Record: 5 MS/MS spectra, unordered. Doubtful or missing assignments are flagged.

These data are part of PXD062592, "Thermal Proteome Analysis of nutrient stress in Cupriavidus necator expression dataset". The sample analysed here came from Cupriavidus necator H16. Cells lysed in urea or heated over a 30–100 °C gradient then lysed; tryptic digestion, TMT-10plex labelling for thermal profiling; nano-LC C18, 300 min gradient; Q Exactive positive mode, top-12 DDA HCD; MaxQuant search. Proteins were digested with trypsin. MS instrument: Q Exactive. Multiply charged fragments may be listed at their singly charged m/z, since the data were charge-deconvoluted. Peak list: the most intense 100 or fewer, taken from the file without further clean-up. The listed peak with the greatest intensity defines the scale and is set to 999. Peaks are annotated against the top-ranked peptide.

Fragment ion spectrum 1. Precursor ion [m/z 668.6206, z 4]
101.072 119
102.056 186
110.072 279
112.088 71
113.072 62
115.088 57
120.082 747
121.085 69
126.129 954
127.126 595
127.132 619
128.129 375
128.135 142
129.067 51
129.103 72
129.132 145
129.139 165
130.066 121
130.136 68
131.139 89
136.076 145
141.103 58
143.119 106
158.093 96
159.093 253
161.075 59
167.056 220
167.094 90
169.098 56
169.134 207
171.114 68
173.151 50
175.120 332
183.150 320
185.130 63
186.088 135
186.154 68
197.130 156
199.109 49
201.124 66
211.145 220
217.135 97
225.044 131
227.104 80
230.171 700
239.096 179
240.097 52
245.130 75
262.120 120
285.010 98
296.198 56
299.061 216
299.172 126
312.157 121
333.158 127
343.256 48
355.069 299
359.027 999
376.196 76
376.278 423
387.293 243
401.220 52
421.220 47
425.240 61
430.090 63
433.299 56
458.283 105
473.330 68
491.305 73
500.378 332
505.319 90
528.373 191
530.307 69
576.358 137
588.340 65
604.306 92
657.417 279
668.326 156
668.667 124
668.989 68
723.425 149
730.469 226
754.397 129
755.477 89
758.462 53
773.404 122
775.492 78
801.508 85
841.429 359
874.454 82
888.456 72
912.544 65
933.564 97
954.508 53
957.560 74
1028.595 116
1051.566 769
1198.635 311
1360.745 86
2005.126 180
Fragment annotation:
imm Q	101.072
imm E	102.056
imm H	110.072
imm R-NH3	112.088
imm F	120.082
imm F isotope	121.085
reporter	126.129
reporter	127.126
reporter	127.132
reporter	128.129
reporter	128.135
reporter	129.132
reporter	129.139
reporter	130.136
reporter	131.139
y1-NH3	158.093
y1	175.120
whole tag	230.171
int GLQ	299.172
int AFN	333.158
y8^2	421.220
y5	530.307
b9^2	588.340
a5	730.469
y7	754.397
b5	758.462
y8	841.429
y9	954.508
b7	957.560
b8	1028.595
y10	1051.566
y11	1198.635
b11	1360.745
Possible peptides: {"K[+229.1629]TEGLQAAFNAIFPISSHNGLAR": 0.70, "[+229.1629]-KTEGLQAAFNAIFPISSHNGLAR": 0.30}

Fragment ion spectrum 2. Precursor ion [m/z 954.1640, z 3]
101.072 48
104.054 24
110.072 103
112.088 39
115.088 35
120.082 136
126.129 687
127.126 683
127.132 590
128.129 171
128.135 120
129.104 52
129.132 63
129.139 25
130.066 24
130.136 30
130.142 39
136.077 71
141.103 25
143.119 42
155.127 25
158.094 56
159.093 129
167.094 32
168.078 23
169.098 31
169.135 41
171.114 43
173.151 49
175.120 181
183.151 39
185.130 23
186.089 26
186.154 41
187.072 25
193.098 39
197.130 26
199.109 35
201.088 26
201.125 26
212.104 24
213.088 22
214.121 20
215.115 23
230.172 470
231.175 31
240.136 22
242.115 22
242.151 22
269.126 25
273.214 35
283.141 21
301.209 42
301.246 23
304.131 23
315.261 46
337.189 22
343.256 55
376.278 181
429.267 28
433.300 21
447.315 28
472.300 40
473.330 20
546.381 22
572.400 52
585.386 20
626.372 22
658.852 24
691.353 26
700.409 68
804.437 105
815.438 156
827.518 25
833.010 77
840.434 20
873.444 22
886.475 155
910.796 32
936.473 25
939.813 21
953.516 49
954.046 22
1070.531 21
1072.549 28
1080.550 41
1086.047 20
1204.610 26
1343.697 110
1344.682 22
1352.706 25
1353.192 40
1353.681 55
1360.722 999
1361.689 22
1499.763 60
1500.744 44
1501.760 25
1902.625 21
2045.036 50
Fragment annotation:
imm Q	101.072
imm M	104.054
imm R-NH3	112.088
imm F	120.082
reporter	126.129
reporter	127.126
reporter	127.132
reporter	128.129
reporter	128.135
reporter	129.132
reporter	129.139
reporter	130.136
reporter	130.142
y1-NH3	158.094
imm W	159.093
int PV-CO	169.135
int PT-CO	171.114
y1	175.120
int LA	185.130
int DA	187.072
int PV	197.130
int PT	199.109
int DP	213.088
y2-NH3	215.115
whole tag	230.172
whole tag isotope	231.175
int QL	242.151
int TMA	304.131
a1	315.261
b1	343.256
b2	472.300
b3	585.386
b4	700.409
y8	804.437
b5	815.438
b6	886.475
b7	1072.549
y20^2	1080.550
y13-NH3	1343.697
y13	1360.722
b11	1499.763
y19	2045.036
Possible peptides: {"[+229.1629]-LELDDAWQLADPTMARPVSAFAGR isolated at M+1": 0.90}

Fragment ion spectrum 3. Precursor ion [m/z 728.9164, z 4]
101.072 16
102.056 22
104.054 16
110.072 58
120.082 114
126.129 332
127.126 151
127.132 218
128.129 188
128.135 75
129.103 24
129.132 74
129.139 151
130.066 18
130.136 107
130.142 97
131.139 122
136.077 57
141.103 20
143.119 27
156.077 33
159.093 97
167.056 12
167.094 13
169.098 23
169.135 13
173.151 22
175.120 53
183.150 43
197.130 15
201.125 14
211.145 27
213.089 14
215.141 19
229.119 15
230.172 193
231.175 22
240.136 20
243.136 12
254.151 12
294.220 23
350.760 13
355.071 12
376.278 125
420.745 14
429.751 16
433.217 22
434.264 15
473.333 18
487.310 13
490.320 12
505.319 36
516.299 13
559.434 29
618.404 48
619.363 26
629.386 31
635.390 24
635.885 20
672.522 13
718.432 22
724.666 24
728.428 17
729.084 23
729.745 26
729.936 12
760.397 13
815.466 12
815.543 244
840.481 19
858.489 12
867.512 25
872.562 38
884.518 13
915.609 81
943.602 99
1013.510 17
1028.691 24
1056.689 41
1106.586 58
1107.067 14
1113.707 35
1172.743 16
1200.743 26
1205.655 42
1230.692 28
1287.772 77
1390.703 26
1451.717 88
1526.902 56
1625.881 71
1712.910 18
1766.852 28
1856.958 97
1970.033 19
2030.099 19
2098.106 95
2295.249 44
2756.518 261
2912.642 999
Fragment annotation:
imm E	102.056
imm F	120.082
reporter	126.129
reporter	127.126
reporter	127.132
reporter	128.129
reporter	128.135
reporter	129.132
reporter	129.139
reporter	130.136
reporter	130.142
reporter	131.139
whole tag	230.172
whole tag isotope	231.175
int PAA	240.136
b1^2	294.220
b2^2	350.760
y1	376.278
y2-H2O	487.310
y2	505.319
a1	559.434
y3	618.404
b9-H2O^2	635.390
b9-H2O^2 isotope	635.885
a2	672.522
p-NH3^4	724.666
b3	815.543
b4	872.562
a5	915.609
b5	943.602
y7	1013.510
a6	1028.691
b6	1056.689
y20^2	1107.067
b7	1113.707
a8	1172.743
b8	1200.743
b9	1287.772
b12	1526.902
y13	1625.881
y14	1712.910
y16	1856.958
y17	1970.033
y19	2098.106
b19	2295.249
p	2912.642
Possible peptides: {"[+229.1629]-K[+229.1629]LDGALGSSPAAILFGSNDLEK[+229.1629], carrying a sodium ion in place of a proton (+21.982 Da) at an undetermined site": 0.90}

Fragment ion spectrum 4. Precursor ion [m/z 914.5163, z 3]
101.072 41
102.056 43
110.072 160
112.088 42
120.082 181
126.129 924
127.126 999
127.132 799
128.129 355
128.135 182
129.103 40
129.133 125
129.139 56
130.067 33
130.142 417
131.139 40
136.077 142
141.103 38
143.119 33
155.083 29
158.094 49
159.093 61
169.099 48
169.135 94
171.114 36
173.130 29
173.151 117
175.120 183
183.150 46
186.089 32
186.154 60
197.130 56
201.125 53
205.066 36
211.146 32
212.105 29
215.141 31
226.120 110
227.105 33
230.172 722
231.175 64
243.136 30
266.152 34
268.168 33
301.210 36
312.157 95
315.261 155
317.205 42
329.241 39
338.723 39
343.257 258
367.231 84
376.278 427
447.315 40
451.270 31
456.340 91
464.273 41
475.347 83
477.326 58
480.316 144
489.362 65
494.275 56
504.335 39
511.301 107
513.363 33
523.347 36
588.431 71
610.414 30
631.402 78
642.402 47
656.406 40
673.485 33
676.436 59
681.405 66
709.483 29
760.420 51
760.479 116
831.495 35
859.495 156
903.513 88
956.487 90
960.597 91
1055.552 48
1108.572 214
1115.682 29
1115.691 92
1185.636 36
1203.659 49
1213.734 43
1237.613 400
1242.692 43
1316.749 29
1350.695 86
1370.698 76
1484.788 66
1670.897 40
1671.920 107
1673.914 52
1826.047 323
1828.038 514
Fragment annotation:
imm E	102.056
imm H	110.072
reporter	126.129
reporter	127.126
reporter	127.132
reporter	128.129
reporter	128.135
reporter	129.133
reporter	129.139
reporter	130.142
reporter	131.139
whole tag	230.172
whole tag isotope	231.175
b4^2	338.723
b1	367.231
y1	376.278
y2	475.347
b2	480.316
y3	588.431
b4	676.436
y5	760.479
y7	960.597
b8	1108.572
y10-CH4SO	1213.734
b9	1237.613
b10	1350.695
Possible peptides: {"[+229.1629]-HLPVMEGDELIGM[+15.9949]LSIGDLVK[+229.1629] isolated at M+1": 0.90}

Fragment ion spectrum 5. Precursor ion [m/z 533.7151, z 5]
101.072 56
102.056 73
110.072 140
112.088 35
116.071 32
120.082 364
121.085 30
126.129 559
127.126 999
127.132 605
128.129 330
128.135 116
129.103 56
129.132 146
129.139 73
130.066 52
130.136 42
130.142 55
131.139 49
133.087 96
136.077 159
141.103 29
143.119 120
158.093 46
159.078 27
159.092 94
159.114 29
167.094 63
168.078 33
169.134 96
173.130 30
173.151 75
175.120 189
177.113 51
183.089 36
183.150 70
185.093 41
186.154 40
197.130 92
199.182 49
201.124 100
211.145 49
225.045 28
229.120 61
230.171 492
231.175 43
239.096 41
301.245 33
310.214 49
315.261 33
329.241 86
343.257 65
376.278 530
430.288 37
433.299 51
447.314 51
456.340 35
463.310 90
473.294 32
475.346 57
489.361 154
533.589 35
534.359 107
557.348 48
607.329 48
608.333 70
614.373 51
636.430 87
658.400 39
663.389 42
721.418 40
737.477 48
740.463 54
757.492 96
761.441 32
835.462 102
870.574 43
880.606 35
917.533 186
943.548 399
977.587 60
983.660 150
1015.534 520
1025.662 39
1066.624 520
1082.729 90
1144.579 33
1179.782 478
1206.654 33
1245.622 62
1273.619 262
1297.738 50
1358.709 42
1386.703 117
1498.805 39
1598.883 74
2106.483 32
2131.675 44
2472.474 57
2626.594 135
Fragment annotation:
imm Q	101.072
imm E	102.056
imm R-NH3	112.088
imm F	120.082
imm F isotope	121.085
reporter	126.129
reporter	127.126
reporter	127.132
reporter	128.129
reporter	128.135
reporter	129.132
reporter	129.139
reporter	130.136
reporter	130.142
reporter	131.139
whole tag	230.171
whole tag isotope	231.175
int IVP	310.214
y1	376.278
y4-NH3	740.463
y4	757.492
y5	870.574
b5	977.587
y6	983.660
y7	1082.729
b6	1144.579
y8	1179.782
b7	1273.619
a8	1358.709
b8	1386.703
Possible peptides: {"[+229.1629]-AGK[+229.1629]FDEEIVPVLIPQRK[+229.1629] + a potassium ion in place of a proton (+37.956 Da) (site open)": 0.90}